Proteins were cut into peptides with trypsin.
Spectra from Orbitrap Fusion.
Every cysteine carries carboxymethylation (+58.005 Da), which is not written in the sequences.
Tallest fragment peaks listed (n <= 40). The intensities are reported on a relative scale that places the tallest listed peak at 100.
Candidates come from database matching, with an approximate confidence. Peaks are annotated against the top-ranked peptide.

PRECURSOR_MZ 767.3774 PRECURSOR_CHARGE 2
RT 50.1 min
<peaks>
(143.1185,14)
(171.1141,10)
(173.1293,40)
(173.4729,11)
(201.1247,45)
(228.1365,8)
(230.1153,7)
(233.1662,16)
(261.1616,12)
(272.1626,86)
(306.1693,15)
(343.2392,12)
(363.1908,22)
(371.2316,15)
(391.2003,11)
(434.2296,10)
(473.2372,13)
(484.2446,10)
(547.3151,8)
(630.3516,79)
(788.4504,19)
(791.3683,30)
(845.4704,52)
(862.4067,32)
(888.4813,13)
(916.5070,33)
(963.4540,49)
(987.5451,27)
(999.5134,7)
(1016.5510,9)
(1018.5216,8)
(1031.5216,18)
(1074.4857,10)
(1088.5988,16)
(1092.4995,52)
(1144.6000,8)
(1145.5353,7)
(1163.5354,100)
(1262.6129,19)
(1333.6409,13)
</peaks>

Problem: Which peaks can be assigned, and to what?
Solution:
ion	m/z
y3	363.1908
y6	630.3516
y7	791.3683
y8	862.4067
y9	963.4540
y10	1092.4995
y11	1163.5354
y12	1262.6129
y13	1333.6409
b2	201.1247
b3	272.1626
b4	371.2316
y10-H2O	1074.4857
y11-H2O	1145.5353
a2	173.1293
a4	343.2392
int(AV-CO)	143.1185
int(AV)	171.1141
int(PGITD)	484.2446

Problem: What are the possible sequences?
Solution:
1) SIAVAETACPGITDK [99%]

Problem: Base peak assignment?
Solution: The ion y11 gives the peak at m/z 1163.5354; it corresponds to the last 11 residues (AETACPGITDK), charge 1+.

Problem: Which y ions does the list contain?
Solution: y3, y6, y7, y8, y9, y10, y11, y12 and y13.